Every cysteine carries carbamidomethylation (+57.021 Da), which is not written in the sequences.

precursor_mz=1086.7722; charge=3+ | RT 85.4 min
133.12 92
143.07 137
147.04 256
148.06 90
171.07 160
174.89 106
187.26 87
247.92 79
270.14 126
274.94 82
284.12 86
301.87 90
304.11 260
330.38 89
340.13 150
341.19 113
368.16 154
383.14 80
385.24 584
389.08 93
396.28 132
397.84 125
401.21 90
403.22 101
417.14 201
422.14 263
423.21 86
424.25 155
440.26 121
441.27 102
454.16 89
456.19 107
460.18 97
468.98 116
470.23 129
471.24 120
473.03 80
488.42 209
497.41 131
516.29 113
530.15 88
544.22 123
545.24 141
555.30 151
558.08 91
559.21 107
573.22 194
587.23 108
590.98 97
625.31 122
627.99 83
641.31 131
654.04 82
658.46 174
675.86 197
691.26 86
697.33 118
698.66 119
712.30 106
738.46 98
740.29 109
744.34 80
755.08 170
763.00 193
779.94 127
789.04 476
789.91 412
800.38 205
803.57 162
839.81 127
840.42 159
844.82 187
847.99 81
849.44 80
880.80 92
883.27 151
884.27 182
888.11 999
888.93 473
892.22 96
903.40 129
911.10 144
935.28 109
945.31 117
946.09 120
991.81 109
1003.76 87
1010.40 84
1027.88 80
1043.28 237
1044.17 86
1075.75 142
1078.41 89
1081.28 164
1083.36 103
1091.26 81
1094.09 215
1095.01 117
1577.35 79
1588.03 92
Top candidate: LGVDMGISWSCYDPTPEGLHCGECDSCR (99%)
PTMs: only the fixed ones
Precursor mass error: -1.0 ppm
Share of listed intensity explained: 30%
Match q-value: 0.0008
Protein match: 7-cyano-7-deazaguanine synthase (queC, A0ABU5LU65)
Protein positions: 181-208
Measured neutral mass: 3257.295 Da
Residues the ladder does not order: L1-G2, I7-Y12, G18-H20, G22-E23, C24-D25, S26-R28
Ion assignments: y3+ (422.14), y5+ (697.33), y7+ (883.27), y8+ (1043.28), y11++ (675.86), y12++ (740.29), y13++ (789.04), y14++ (839.81), y15++ (888.11), y16++ (945.31), b2+ (171.07), b3+ (270.14), b4+ (385.24), b5+ (516.29), b6+ (573.22), a2+ (143.07), a6+ (545.24), y3+ isotope (423.21), y8+ isotope (1044.17)

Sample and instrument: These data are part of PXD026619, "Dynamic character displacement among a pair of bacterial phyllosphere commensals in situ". Species listed for the study: Rhizobium sp. Leaf68 and Sphingomonas sp. Leaf257. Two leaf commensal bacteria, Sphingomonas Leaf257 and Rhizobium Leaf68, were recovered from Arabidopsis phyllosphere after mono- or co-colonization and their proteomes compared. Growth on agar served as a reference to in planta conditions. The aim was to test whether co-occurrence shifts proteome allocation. The peptides result from digestion with trypsin. Instrument and fragmentation method: Orbitrap Fusion, HCD. Fragments were measured at unit resolution, so match them within 0.5 m/z.